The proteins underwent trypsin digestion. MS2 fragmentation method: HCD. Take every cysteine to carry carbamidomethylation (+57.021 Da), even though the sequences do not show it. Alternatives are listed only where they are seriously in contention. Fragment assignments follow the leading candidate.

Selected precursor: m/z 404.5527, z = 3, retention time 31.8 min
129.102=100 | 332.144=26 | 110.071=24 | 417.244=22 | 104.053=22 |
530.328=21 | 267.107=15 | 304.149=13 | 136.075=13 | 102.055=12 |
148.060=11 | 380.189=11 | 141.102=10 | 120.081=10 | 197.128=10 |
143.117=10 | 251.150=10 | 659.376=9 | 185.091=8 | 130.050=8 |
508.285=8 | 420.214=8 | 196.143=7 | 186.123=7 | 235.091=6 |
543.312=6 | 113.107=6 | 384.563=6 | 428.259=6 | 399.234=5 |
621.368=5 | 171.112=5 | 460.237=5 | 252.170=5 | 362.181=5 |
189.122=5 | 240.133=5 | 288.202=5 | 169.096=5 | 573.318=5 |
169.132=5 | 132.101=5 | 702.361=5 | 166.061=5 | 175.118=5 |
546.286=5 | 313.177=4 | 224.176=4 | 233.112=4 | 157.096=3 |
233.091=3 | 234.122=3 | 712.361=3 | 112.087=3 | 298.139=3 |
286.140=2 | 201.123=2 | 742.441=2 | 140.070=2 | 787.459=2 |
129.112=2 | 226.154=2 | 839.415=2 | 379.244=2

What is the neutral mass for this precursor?
The calculation (m/z − 1.00728) × 3 returns 1210.636 Da.

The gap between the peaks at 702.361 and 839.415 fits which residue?
Between the peaks lies a gap of 137.054, matching histidine (H), for which the residue mass is 137.059.

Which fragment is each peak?
148.060,y1
235.091,y2
332.144,y3
460.237,y4
573.318,y5
702.361,y6
839.415,y7
420.214,y7^2
130.050,y1-H2O
362.181,LHE-H2O internal
379.244,KLH internal
380.189,LHE internal
508.285,KLHE internal
102.055,immonium E
104.053,immonium M
110.071,immonium H

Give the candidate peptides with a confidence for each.
- MKLHELKPSE (99%)

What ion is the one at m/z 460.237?
Ion y4 is the peak at m/z 460.237: the last 4 residues (KPSE), charge 1+.